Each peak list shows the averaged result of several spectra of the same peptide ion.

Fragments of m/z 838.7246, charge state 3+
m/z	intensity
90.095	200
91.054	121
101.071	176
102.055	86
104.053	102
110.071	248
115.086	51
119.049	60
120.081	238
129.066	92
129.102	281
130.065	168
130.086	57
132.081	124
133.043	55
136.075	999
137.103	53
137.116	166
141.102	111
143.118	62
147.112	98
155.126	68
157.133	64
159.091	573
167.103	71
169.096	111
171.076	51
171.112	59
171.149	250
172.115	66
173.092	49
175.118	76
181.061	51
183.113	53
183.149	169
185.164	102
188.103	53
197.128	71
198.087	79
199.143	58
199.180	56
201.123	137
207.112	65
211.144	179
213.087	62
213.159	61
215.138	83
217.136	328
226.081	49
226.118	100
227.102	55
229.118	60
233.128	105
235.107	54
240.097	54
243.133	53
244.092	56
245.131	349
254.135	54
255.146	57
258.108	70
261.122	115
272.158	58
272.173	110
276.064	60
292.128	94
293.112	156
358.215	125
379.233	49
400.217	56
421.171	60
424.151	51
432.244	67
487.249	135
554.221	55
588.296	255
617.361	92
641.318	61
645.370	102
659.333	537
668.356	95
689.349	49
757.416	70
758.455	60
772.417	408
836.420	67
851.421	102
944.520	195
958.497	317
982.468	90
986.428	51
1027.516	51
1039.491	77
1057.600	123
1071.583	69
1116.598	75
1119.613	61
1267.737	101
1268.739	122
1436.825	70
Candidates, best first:
* GAYEMAYSQQENALWLATSQSR[+10.0083]: more likely than not
* GAYEMAYSQQENALWIATSQSR[+10.0083]: less likely
Fragment annotation for the first candidate:
272.158 → y2
400.217 → y3
487.249 → y4
588.296 → y5
659.333 → y6
772.417 → y7
958.497 → y8
1071.583 → y9
129.066 → b2
292.128 → b3
421.171 → b4
641.318 → y6-H2O
101.071 → a2
424.151 → YEM internal
102.055 → imm. E
104.053 → imm. M
136.075 → imm. Y
159.091 → imm. W

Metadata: The sample was prepared from Escherichia coli. Fragmentation technique: HCD.